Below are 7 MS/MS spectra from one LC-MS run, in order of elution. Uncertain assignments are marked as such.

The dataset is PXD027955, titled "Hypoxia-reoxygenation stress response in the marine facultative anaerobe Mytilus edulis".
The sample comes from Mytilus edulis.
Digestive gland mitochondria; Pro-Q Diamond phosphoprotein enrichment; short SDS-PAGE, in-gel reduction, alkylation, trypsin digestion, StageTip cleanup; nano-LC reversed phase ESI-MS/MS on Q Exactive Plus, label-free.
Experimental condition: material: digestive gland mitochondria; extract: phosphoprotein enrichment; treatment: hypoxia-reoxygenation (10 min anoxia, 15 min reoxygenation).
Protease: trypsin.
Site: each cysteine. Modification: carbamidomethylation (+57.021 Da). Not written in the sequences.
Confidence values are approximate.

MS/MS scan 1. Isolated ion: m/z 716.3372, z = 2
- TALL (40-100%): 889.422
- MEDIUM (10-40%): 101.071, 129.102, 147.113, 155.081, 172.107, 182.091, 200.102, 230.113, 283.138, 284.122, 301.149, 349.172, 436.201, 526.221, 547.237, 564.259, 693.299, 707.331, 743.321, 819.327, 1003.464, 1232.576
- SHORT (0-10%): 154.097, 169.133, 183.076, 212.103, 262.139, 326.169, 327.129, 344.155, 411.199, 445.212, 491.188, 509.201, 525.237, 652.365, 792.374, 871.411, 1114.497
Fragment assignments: no assignments
ID: not identified

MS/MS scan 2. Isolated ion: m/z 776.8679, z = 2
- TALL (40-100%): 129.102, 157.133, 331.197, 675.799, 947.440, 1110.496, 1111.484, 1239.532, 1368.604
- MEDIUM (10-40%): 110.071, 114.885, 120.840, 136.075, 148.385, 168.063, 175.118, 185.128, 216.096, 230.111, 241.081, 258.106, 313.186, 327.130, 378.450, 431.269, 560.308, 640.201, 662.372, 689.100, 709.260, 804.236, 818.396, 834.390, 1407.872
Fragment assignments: 431.27 y3 +RQK; 560.31 y4 +E; 818.40 y6 +EE; 947.44 y7 +E; 1110.50 y8 +Y; 1239.53 y9 +E; 185.13 b2 +AI; 313.19 b3 +Q; 129.10 y1-H2O; 675.80 y10-NH3(2+); 157.13 a2; 230.11 int. QE-CO; 258.11 int. QE; 136.08 Imm-Y
ID: AIQEYEEEERQK at M+1 0.99

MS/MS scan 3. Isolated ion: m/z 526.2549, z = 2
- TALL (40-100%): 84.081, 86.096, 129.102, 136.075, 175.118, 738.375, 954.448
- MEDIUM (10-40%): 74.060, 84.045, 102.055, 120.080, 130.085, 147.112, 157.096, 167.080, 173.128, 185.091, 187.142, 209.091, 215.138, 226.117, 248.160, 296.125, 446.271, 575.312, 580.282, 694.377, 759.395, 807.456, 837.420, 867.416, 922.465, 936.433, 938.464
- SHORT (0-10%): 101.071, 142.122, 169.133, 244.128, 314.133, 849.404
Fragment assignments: 175.12 y1 +R; 446.27 y4 +SAI; 575.31 y5 +E; 738.38 y6 +Y; 867.42 y7 +E; 954.45 y8 +S; 185.09 b2 +PS; 314.13 b3 +E; 849.40 y7-H2O; 936.43 y8-H2O; 167.08 b2-H2O; 296.13 b3-H2O; 157.10 a2; 84.05 Imm-E-H2O; 86.10 Imm-L/I; 102.06 Imm-E; 136.08 Imm-Y
ID: PSEYESAIR 0.99

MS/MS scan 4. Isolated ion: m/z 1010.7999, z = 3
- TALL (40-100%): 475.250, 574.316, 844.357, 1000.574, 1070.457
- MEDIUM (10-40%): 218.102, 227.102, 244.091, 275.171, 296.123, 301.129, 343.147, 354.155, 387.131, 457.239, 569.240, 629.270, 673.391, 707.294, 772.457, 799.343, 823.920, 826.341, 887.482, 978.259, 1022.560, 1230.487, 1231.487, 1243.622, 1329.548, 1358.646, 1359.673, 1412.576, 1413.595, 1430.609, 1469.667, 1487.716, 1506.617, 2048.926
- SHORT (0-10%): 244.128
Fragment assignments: 275.17 y2 +QK; 475.25 y4 +EA; 574.32 y5 +V; 673.39 y6 +V; 772.46 y7 +V; 887.48 y8 +D; 1243.62 y12; 1358.65 y13 +D; 301.13 b2 +HY; 629.27 b5 +AEQ; 844.36 b7 +TN; 1070.46 b9 +PE; 1230.49 b10 +C; 1329.55 b11 +V; 1430.61 b12 +T; 457.24 y4-H2O; 1469.67 y14-NH3; 354.16 b3-H2O; 826.34 b7-H2O; 1412.58 b12-H2O; 1413.60 b12-NH3; 707.29 b12-NH3(2+); 227.10 int. PE; 244.09 int. QD; 387.13 int. PEC; 1231.49 b10 M+1
ID: HYAEQTNPECVTIQDGGNQDVVVEAQK at M+1 0.80; or HYAEQTNPECVTIQ[Deamidated]DGGNQDVVVEAQK 0.20
A deamidated peptide is hard to tell from a heavier isotope of the unmodified one.

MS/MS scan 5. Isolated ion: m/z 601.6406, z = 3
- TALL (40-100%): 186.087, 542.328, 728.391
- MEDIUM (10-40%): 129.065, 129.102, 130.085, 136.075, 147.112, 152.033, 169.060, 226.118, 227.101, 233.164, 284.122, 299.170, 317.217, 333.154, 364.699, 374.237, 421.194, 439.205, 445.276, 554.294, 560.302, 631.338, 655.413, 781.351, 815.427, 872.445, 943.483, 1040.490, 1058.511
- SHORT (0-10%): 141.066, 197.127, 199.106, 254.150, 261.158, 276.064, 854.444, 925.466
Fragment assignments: 147.11 y1 +K; 317.22 y3 +GL; 374.24 y4 +G; 445.28 y5 +A; 560.30 y6 +D; 631.34 y7 +A; 728.39 y8 +P; 364.70 y8(2+); 815.43 y9 +S; 872.45 y10 +G; 943.48 y11 +A; 1058.51 y12 +D; 186.09 b2 +GQ; 333.15 b3 +F; 129.10 y1-H2O; 130.09 y1-NH3; 925.47 y11-H2O; 1040.49 y12-H2O; 169.06 b2-NH3; 129.07 int. AG; 233.16 int. FI-CO; 261.16 int. FI; 284.12 int. PAD; 299.17 int. IGQ
ID: GQFIGQIDAGSPADAGGLK at M+1 0.99

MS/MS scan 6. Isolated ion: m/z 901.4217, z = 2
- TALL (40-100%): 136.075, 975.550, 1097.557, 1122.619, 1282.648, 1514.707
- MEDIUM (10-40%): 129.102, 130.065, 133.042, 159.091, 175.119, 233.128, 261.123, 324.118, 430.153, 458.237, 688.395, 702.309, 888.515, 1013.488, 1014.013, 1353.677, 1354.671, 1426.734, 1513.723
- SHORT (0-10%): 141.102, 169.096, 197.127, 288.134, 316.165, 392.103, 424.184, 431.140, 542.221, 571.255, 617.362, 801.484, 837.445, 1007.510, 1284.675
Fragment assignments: 175.12 y1 +R; 617.36 y5; 688.40 y6 +A; 801.48 y7 +I; 888.52 y8 +S; 975.55 y9 +S; 1122.62 y10 +F; 1282.65 y11 +C; 1353.68 y12 +A; 1513.72 y13 +C; 288.13 b2 +WT; 430.15 b3-H2O; 392.10 int. CAC; 133.04 Imm-C(cam); 159.09 Imm-W; 1354.67 y12 M+1
ID: WTCACFSSIASLIER at M+1 0.99

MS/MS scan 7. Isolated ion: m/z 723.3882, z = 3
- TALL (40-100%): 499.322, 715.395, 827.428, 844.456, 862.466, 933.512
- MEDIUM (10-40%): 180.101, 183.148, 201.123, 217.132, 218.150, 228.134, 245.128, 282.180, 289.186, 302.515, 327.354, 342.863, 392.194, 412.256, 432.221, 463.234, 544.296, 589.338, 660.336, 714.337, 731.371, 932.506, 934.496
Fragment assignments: 218.15 y2 +AK; 289.19 y3 +A; 499.32 y5 +PI; 715.40 y7 +SE; 862.47 y8 +F; 933.51 y9 +A; 660.34 b6; 731.37 b7 +A; 844.46 b8 +L; 201.12 y2-NH3; 714.34 b7-NH3; 827.43 b8-NH3; 217.13 int. PF-CO; 228.13 int. LN; 245.13 int. PF; 282.18 int. ALP; 392.19 int. PFF; 412.26 int. LNLA; 432.22 int. GFLN; 463.23 int. PFFA
ID: N[Deamidated]GFLNLALPFFAFSEPIAAK 0.55; or NGFLN[Deamidated]LALPFFAFSEPIAAK 0.35
Too few site-determining ions to place the modification firmly.